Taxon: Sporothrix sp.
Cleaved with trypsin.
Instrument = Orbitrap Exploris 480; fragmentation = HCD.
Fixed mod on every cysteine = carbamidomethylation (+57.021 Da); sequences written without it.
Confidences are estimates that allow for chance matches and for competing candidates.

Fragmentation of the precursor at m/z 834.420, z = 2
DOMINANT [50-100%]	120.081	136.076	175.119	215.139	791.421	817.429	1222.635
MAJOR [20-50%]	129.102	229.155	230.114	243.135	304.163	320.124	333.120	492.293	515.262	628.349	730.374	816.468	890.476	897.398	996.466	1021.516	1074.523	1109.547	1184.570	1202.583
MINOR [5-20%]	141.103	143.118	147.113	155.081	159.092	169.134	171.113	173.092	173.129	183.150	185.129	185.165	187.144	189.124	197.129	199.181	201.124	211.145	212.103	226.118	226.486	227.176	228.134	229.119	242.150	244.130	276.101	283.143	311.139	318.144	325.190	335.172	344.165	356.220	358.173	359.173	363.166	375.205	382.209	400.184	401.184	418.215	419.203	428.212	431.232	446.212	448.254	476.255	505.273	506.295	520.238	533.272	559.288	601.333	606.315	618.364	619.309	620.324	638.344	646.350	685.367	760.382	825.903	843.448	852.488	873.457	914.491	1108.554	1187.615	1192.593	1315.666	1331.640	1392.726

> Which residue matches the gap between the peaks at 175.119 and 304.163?
Gap: 129.044 | Match: glutamate (E) | Residue mass: 129.043

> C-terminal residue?
Arginine (R).

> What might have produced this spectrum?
{"GAM(ox)GILLVYDVTDER": "99%"}

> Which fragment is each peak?
136.076 [immonium Y]; 1222.635 [y10]; 175.119 [y1]; 1109.547 [y9]; 304.163 [y2]; 996.466 [y8]; 897.398 [y7]; 333.120 [b4]; 418.215 [a5]; 619.309 [y5]; 431.232 [int(M(ox)GIL)]; 446.212 [b5]; 1392.726 [y12]; 382.209 [b5-CH4SO]; 401.184 [y3-H2O]; 212.103 [b3-CH4SO]; 276.101 [b3]; 559.288 [b6]; 520.238 [y4]; 825.903 [p-NH3^2+]

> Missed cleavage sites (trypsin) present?
Missed sites: 0.

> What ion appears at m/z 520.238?
You are looking at y4 at m/z 520.238, which corresponds to the last 4 residues (TDER), charge 1+.